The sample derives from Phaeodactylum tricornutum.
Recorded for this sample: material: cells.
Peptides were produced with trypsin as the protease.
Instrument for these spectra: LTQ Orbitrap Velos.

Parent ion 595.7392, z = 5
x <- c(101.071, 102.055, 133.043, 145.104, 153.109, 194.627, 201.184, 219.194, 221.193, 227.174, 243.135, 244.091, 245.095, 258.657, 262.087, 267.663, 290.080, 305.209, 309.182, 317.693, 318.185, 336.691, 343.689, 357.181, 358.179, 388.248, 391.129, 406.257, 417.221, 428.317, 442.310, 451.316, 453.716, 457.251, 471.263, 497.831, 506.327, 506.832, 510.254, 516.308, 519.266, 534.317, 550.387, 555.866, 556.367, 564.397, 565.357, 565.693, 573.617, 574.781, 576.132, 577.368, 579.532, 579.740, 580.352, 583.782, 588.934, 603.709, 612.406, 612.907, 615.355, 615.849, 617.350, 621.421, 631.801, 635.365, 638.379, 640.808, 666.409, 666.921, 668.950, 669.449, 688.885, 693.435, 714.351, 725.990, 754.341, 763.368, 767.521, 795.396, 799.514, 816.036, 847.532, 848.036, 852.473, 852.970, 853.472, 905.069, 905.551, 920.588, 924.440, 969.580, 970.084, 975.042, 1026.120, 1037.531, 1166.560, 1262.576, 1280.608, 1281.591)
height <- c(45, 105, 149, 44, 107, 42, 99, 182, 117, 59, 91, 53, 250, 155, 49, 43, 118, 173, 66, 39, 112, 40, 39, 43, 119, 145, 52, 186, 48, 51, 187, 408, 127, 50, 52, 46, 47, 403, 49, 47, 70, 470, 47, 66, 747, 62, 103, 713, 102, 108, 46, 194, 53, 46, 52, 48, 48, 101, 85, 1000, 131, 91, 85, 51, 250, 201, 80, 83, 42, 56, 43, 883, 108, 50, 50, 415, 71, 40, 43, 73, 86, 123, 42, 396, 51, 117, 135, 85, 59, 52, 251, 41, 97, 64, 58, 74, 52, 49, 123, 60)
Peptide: (itraq8)-TQTC(cam)ELENPM(ox)ILLVEK(itraq8)K(itraq8)
Confidence: firm
Mods: an iTRAQ 8-plex tag on the N-terminus, carbamidomethylation on C4, oxidation on M10, an iTRAQ 8-plex tag on K16 and an iTRAQ 8-plex tag on K17 | Molecular formula: C109[13C]21H224N31[15N]3O39S2 | Monoisotopic mass: 2973.6647 Da | Precursor error: -1.7 ppm | Share of listed intensity explained: 65% | Cleavages seen: 16 of 16 | From protein: Mitochondria-targeted chaperonin (CPN60_1, B7FQ72) | Protein positions: 234-250 | Protein's organism: Phaeodactylum tricornutum | Residues whose order the peaks leave open: none
Fragment annotation: y1+ +K(itraq8) = 451.32, y2++ +K(itraq8) = 442.31, y3++ +E = 506.83, y4++ +V = 556.37, y5++ +L = 612.91, y6++ +L = 669.45, y7++ +I = 725.99, y8++ +M(ox) = 799.51, y9++ +P = 848.04, y9+++ = 565.69, y10++ +N = 905.07, y10+++ = 603.71, y11++ +E = 969.58, y12++ +L = 1026.12, b1+ +(itraq8)-T = 406.26, b2+ +Q = 534.32, b3+ +T = 635.37, b4+ +C(cam) = 795.40, b5+ +E = 924.44, b6+ +L = 1037.53, b7+ +E = 1166.56, b8+ +N = 1280.61, y3-H2O++ = 497.83, y9-CH4SO++ = 816.04, b2-H2O+ = 516.31, b3-H2O+ = 617.35, a2+ = 506.33, int(IL) = 227.17, int(EL) = 243.14, int(EN) = 244.09, int(PM(ox)) = 245.10, int(TC(cam)) = 262.09, int(C(cam)E) = 290.08, int(PM(ox)I) = 358.18, int(TC(cam)E) = 391.13, int(PM(ox)IL) = 471.26, imm(Q) = 101.07, imm(E) = 102.06, imm(C(cam)) = 133.04, intact tag = 305.21